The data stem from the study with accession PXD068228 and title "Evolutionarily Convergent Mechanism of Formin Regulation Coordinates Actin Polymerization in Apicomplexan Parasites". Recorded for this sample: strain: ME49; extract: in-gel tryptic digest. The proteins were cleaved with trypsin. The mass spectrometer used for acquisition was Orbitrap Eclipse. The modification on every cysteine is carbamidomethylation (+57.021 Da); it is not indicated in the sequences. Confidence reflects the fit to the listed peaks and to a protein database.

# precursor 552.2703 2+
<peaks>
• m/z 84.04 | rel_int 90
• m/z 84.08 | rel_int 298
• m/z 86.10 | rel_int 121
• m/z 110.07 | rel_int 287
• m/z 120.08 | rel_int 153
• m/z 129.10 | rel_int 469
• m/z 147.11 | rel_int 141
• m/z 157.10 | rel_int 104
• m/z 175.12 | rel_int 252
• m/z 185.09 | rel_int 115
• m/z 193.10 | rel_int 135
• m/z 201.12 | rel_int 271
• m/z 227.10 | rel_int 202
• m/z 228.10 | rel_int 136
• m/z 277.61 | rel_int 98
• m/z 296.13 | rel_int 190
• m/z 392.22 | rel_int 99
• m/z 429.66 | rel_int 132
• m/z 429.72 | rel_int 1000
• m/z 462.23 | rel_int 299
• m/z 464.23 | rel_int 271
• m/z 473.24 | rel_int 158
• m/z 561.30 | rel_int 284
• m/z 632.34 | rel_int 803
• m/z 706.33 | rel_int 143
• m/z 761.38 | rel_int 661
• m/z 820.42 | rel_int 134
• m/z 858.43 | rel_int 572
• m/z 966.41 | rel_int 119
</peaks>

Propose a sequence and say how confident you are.
1. ASSPEAVDATR, probability 99%

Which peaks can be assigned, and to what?
175.12 -> y1, 462.23 -> y4, 561.30 -> y5, 632.34 -> y6, 761.38 -> y7, 858.43 -> y8, 429.72 -> y8++, 473.24 -> y9++, 464.23 -> y9-H2O++, 228.10 -> b3-H2O, 157.10 -> SP-CO internal, 185.09 -> SP internal, 227.10 -> PE internal, 84.04 -> immonium E-H2O